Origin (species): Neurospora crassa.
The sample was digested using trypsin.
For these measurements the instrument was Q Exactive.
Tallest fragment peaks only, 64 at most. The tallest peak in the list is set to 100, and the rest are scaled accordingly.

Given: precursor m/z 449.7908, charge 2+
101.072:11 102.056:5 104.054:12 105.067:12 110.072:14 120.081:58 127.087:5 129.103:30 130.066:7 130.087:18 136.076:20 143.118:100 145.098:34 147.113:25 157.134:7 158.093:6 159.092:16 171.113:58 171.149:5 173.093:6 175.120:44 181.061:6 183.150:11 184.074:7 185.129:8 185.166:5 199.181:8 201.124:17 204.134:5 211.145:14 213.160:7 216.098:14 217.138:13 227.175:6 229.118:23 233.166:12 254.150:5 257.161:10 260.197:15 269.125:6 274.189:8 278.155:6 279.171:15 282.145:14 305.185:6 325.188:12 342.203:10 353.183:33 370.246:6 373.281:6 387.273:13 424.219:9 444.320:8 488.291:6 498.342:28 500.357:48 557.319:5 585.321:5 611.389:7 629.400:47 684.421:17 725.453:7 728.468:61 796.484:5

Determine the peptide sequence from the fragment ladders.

In neutral form, the 2+ precursor at m/z 449.7908 has a mass of 897.567 Da.

The y series goes from the C-terminus, and its starting value is water plus a proton (19.018):
y1 175.120: +156.102 = R
y2 274.189: +99.069 = V
y3 387.273: +113.084 = L/I
y4 500.357: +113.084 = L/I
y5 629.400: +129.043 = E
y6 728.468: +99.068 = V
MH+ minus the last y ion: 170.11 = possibly A + V, or G + L/I (order not shown)

Reading, N- to C-terminus: [170.11]VELLVR (unresolved stretches are given as masses). Each L may be isoleucine.

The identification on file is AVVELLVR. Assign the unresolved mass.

170.11 = AV (calculated 170.106)
The whole peptide comes to 897.565 Da, against 897.567 measured.

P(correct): 99%
Annotated peaks:
immonium E 102.056
a2 143.118
y1-17 158.093
b2 171.113
y1 175.120
y2-17 257.161
y2 274.189
int VEL 342.203
y3-17 370.246
y3 387.273
y4 500.357
y5-18 611.389
y5 629.400
y6 728.468